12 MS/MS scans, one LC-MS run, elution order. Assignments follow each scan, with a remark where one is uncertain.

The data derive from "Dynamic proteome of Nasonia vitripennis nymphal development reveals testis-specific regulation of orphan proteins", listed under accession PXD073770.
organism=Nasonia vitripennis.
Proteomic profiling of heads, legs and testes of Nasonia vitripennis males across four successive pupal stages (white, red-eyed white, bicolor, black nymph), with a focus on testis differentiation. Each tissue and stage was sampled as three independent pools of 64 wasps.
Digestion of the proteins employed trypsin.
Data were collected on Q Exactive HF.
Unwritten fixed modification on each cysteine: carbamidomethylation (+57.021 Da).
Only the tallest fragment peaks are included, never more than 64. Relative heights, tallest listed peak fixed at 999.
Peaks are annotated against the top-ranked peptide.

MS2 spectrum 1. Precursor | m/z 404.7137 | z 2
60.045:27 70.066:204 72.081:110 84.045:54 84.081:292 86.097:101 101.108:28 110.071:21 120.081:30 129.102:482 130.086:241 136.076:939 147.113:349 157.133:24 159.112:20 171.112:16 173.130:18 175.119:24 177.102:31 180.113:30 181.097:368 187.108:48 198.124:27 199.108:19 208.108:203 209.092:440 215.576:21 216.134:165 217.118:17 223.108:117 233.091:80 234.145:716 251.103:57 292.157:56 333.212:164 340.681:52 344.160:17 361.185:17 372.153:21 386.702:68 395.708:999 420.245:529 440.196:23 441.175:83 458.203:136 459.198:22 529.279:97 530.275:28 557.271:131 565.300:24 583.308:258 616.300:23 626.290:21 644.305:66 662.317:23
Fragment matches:
S immonium	60.045
P immonium	70.066
V immonium	72.081
Q-NH3 immonium	84.045
K-NH3 immonium	84.081
K immonium	101.108
y1-H2O	129.102
y1-NH3	130.086
Y immonium	136.076
y1	147.113
SV-CO internal	159.112
SV internal	187.108
a2	198.124
b2-H2O	208.108
b2-NH3	209.092
y2-H2O	216.134
y2-NH3	217.118
YS-CO internal	223.108
YS-H2O internal	233.091
y2	234.145
YS internal	251.103
y5++	292.157
y3	333.212
y6++	340.681
a3	361.185
b3-NH3	372.153
prec-H2O++	395.708
y4	420.245
b4-H2O	458.203
b5-H2O	557.271
y5-H2O	565.300
y5	583.308
b6-H2O	644.305
b6	662.317
Candidate: QPYSVSK (good, 95%)
PTMs: none; Chemical formula: C36H57N9O12; Error: +0.2 ppm; Source protein: Large ribosomal subunit protein uL4 C-terminal domain-containing protein (100114585, A0A7M7G9F4); Position in protein: 52-58

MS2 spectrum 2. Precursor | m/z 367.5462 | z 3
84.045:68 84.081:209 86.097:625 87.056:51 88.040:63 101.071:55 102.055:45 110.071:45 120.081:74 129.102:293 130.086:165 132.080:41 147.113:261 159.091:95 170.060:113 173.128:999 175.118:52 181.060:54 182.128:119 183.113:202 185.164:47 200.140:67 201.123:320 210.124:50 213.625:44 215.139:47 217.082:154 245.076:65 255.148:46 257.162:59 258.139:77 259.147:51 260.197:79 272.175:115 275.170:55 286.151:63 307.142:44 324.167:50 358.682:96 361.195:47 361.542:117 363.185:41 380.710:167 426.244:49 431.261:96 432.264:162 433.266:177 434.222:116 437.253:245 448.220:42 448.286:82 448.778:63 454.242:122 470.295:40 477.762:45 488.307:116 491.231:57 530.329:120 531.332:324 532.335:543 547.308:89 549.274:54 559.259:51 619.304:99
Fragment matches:
Q-NH3 immonium	84.045
K-NH3 immonium	84.081
L/I immonium	86.097
a1	101.071
y1-H2O	129.102
y1-NH3	130.086
y1	147.113
a2	200.140
b2-H2O	210.124
y5++	324.167
prec-H2O+++	361.542
y6++	380.710
y7++	437.253
b8++	477.762
y4	491.231
Candidate: QVLLRPCSK (firm, 99%)
PTMs: only the fixed ones; Chemical formula: C47H85N15O13S; Error: -0.4 ppm; Source protein: 40S ribosomal protein S15a (100113931, A0A7M7G8K0); Position in protein: 24-32

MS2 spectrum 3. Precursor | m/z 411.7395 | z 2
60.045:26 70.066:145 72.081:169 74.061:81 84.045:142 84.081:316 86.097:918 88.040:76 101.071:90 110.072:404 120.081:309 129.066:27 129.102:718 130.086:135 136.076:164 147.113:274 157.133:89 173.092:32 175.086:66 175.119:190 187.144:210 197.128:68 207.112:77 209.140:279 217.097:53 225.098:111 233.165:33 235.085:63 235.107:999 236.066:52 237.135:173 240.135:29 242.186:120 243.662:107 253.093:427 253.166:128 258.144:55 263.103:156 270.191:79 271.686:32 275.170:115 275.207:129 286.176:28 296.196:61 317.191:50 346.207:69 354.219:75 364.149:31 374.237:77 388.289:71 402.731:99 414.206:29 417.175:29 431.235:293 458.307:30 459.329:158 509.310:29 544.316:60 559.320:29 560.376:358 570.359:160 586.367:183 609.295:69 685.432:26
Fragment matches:
T immonium	74.061
K-NH3 immonium	84.081
L/I immonium	86.097
a1	88.040
F immonium	120.081
y1-H2O	129.102
y1-NH3	130.086
y1	147.113
a2	235.107
b2	263.103
y5-H2O++	271.686
y2	275.207
TAL internal	286.176
b3	364.149
y3	388.289
prec-H2O++	402.731
b4-H2O	417.175
y4	459.329
y5	560.376
Candidate: DFTALKK (fair, 75%)

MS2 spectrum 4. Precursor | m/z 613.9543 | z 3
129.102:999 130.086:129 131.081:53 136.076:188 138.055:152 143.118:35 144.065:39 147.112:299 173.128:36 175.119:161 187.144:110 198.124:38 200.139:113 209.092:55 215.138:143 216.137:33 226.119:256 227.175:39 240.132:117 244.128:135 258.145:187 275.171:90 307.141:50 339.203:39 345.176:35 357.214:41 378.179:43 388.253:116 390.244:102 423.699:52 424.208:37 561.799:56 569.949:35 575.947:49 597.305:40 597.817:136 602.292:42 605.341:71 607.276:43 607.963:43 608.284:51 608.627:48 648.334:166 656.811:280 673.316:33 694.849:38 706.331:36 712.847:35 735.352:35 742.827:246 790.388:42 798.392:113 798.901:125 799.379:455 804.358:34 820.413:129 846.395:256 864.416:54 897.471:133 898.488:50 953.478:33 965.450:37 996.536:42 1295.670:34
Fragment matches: none made
Candidate: none found

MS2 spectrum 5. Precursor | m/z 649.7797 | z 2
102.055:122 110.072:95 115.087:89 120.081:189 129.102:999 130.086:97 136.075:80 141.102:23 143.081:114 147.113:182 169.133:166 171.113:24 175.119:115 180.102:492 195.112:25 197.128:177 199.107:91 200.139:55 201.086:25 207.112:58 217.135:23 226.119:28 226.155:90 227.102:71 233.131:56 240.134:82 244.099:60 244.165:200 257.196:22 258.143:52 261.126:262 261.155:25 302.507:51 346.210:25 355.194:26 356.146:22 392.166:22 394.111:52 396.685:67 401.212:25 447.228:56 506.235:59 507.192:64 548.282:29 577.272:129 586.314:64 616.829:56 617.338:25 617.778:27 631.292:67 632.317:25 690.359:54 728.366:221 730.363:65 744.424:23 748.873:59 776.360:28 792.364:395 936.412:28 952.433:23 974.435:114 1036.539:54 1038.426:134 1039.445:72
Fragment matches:
y1	175.119
b2-CH4SO	197.128
a2	233.131
b2	261.126
b3	392.166
y7++	396.685
y4	447.228
b4	507.192
y5	548.282
prec-CH4SO++	617.778
y7-CH4SO	728.366
y7	792.364
y9-CH4SO	974.435
y9	1038.426
Candidate: LM[Oxidation]MDPM[Oxidation]TGTNR (firm, 99%)
PTMs: oxidation on M2 and oxidation on M6; Chemical formula: C50H87N15O19S3; Error: -1.3 ppm

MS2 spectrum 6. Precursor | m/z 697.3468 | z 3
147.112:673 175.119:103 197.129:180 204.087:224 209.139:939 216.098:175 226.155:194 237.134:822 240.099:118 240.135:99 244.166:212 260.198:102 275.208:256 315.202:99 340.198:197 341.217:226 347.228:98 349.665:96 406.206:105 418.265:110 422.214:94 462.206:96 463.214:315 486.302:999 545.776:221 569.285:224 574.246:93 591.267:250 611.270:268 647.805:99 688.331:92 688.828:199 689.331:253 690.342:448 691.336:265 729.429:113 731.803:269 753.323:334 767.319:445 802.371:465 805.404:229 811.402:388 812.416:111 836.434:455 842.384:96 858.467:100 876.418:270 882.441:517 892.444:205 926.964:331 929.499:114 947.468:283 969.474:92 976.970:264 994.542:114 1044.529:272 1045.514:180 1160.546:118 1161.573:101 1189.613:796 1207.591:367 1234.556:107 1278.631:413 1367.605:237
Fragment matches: none made
Candidate: no confident match
Seems to contain ions of: HVANFEIAYDAEKDPNKK (3+, m/z 697.02): y1 147.112, b2 237.134, y2 275.208, b4 422.214, y4 486.302, b5 569.285, y6 729.429, y7 858.467, b8 882.441, y8 929.499, y9 1044.529, b9 1045.514, y10 1207.591, y11 1278.631

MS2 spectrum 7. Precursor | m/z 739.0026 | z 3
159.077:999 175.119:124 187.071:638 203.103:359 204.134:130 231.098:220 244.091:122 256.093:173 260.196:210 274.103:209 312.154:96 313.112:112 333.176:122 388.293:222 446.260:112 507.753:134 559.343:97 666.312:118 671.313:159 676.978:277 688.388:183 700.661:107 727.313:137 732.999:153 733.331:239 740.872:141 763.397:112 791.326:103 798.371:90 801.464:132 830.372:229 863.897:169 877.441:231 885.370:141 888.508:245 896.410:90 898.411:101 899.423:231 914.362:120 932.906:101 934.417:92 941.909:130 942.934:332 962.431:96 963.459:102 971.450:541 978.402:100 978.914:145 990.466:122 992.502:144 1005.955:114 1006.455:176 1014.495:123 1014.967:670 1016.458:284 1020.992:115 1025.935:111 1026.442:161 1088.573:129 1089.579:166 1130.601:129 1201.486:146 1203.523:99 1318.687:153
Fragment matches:
a2	159.077
b2	187.071
NE internal	244.091
b3-H2O	256.093
y2	260.196
b3	274.103
b4-H2O	313.112
y3	388.293
y8++	507.753
y17+++	676.978
y18+++	700.661
prec-H2O+++	732.999
prec-NH3+++	733.331
y11++	740.872
y6	763.397
b14++	791.326
y12++	798.371
y13++	863.897
y7	877.441
y14++	899.423
b16++	914.362
y15-NH3++	934.417
y15++	942.934
y16-H2O++	962.431
y16++	971.450
b17++	978.402
y17-H2O++	1005.955
y17-NH3++	1006.455
y8	1014.495
y17++	1014.967
b18-H2O++	1025.935
b18-NH3++	1026.442
b11	1201.486
Candidate: DASGSAMDRYFHNEMDKLK (firm, 99%)
PTMs: none; Chemical formula: C93H143N27O32S2; Error: +1.2 ppm; Source protein: Inosine-5'-monophosphate dehydrogenase (A0A7M7T9R4); Position in protein: 430-448

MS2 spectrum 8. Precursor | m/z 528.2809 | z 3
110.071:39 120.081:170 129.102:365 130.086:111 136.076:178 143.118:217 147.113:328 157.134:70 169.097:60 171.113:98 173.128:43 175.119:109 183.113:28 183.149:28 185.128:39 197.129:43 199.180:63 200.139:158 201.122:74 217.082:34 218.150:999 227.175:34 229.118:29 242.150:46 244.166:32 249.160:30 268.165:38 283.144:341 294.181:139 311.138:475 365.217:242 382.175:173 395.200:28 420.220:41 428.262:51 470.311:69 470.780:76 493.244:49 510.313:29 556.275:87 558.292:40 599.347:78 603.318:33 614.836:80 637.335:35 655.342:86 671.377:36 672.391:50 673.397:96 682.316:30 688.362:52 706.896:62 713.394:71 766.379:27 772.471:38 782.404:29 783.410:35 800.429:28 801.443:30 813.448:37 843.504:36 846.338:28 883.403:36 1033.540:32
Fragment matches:
F immonium	120.081
y1-H2O	129.102
y1-NH3	130.086
y1	147.113
y2	294.181
b4	470.311
y4	556.275
b5	599.347
y5-H2O	637.335
y5	655.342
b6	713.394
y6-NH3	766.379
b7-H2O	782.404
y6	783.410
b7	800.429
Candidate: SRILENSQVFDFK (firm, 99%)
PTMs: none; Chemical formula: C71H111N19O22; Error: +3.6 ppm; Source protein: NADP-dependent oxidoreductase domain-containing protein (A0A7M6UVA9); Position in protein: 270-282

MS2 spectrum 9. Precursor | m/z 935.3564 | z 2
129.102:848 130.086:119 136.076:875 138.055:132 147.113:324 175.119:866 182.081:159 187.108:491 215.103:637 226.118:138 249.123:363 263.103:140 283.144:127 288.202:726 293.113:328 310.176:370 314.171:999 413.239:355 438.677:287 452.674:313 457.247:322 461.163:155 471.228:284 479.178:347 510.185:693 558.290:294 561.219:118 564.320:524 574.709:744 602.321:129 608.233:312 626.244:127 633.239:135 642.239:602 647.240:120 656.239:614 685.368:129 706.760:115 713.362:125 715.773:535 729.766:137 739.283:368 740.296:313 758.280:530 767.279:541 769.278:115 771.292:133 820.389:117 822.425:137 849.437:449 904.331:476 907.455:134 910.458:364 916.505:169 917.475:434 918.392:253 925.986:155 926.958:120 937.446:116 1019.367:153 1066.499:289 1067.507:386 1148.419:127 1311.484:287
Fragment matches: none made
Candidate: unassigned

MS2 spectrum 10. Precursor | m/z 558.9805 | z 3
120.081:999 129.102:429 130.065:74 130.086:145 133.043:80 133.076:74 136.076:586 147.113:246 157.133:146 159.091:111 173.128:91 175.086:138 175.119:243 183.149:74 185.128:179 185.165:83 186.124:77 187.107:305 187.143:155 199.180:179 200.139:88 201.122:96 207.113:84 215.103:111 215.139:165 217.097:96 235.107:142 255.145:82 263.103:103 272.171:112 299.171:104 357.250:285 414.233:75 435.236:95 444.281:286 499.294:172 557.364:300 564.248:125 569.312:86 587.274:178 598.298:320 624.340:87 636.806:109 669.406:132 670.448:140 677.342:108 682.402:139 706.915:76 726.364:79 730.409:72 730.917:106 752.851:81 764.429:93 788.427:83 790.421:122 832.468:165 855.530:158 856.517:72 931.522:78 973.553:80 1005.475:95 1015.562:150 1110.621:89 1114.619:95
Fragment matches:
F immonium	120.081
y1-H2O	129.102
y1-NH3	130.086
C(cam) immonium	133.043
y1	147.113
a2	235.107
b2	263.103
GGAI internal	299.171
y3	357.250
DGKL internal	414.233
y4	444.281
y5	557.364
y13-H2O++	669.406
y6	670.448
y14++	706.915
y15++	764.429
y9	855.530
b10	1005.475
y10	1015.562
y11	1114.619
Candidate: FDGKLVCGGAIISPIK (firm, 99%)
PTMs: only the fixed ones; Chemical formula: C76H127N19O21S; Error: +1.3 ppm; Source protein: Peptidase S1 domain-containing protein (100114610, A0A7M7IQW6); Position in protein: 46-61

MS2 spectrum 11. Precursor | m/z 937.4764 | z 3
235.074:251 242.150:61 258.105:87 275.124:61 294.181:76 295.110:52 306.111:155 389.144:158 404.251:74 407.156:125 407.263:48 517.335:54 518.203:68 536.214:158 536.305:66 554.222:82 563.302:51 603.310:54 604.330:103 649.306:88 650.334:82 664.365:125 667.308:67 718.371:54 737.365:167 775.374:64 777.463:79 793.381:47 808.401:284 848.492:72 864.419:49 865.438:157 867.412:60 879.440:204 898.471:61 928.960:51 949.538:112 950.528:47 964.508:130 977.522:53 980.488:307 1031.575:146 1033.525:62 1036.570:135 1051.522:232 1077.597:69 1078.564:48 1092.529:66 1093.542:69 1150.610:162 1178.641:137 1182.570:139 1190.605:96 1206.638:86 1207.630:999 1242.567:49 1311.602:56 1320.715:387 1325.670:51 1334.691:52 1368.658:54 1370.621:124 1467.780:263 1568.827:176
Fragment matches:
b2	275.124
y6	604.330
y7	718.371
y8	865.438
b15++	867.412
b7	898.471
y9	964.508
y10	1077.597
y11	1206.638
y13	1334.691
Candidate: HHPLNWIM[Oxidation]FGLNGAEIVFNPSATTK (good, 90%)
PTMs: oxidation on M8; Chemical formula: C129H192N34O35S; Error: +2.3 ppm; Source protein: Beta-ureidopropionase (100114526, A0A7M7G229); Position in protein: 241-265
Another precursor seems to contribute: EKLCYVALDFEQEMATAASSSSLEK (3+, m/z 936.44): y5 563.302, y6 650.334, y7 737.365, y8 808.401, y9 879.440, y10 980.488, y11 1051.522, y12 1182.570, y13 1311.602

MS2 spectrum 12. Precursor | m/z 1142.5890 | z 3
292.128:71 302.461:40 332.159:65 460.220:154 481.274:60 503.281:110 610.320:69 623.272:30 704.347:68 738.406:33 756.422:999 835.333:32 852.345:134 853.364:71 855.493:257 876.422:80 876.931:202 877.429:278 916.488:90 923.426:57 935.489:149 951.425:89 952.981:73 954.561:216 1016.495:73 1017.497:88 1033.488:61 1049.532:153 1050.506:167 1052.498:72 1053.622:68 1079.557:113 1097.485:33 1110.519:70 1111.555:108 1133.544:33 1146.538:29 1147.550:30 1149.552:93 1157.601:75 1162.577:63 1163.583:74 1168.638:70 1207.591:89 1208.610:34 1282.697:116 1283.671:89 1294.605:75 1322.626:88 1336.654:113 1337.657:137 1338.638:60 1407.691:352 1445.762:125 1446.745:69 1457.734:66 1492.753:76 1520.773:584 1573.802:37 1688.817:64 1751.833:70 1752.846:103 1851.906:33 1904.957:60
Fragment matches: none made
Candidate: unidentified